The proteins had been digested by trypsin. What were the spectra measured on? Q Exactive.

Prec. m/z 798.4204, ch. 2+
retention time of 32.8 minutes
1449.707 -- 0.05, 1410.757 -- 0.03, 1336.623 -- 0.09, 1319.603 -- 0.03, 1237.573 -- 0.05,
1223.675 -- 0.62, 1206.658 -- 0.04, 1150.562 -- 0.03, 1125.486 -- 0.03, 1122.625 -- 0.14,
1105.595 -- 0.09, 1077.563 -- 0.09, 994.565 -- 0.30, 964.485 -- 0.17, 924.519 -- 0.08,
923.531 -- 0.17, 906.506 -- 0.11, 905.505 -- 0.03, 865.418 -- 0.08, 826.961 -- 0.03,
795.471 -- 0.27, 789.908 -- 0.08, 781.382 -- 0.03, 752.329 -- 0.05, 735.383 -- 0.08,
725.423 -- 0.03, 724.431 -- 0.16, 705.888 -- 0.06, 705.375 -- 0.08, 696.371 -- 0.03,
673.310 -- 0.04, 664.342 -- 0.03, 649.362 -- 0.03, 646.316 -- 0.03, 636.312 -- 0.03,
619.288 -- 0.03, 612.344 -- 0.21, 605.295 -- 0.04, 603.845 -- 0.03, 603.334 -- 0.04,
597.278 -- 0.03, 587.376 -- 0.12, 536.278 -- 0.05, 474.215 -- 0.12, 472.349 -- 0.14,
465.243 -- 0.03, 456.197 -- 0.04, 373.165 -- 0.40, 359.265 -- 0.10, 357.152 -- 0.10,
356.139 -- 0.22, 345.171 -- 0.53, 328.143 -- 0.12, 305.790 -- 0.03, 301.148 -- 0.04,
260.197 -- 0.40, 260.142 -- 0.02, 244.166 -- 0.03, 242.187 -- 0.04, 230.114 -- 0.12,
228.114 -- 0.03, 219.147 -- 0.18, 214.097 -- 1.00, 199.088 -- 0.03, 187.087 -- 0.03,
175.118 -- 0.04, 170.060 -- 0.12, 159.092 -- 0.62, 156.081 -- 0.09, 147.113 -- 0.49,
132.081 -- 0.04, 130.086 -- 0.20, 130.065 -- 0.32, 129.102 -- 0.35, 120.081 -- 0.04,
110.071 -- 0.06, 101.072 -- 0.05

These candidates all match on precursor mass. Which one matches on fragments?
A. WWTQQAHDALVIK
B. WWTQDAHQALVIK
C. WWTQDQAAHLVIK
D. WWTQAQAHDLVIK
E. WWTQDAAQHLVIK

Answer: D (WWTQAQAHDLVIK). Totals of matched b and y ions: 16 for A, 15 for B, 15 for C, 18 for D and 15 for E.

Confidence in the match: 99%
Annotated peaks:
y1 +K: 147.113
y2 +I: 260.197
y3 +V: 359.265
y4 +L: 472.349
y5 +D: 587.376
y6 +H: 724.431
y7 +A: 795.471
y8 +Q: 923.531
y9 +A: 994.565
y10 +Q: 1122.625
y11 +T: 1223.675
y11++: 612.344
y12++ +W: 705.375
b2 +WW: 373.165
b3 +T: 474.215
b5 +QA: 673.310
b10: 1237.573
b10++: 619.288
y1-H2O: 129.102
y1-NH3: 130.086
y2-H2O: 242.187
y8-NH3: 906.506
y10-NH3: 1105.595
y11-NH3: 1206.658
y11-H2O++: 603.334
y12-H2O++: 696.371
b3-H2O: 456.197
b11-NH3: 1319.603
a2: 345.171
p-NH3++: 789.908
internal TQ: 230.114
internal TQA: 301.148
internal HDLV: 465.243
imm(Q): 101.072
imm(H): 110.071
imm(W): 159.092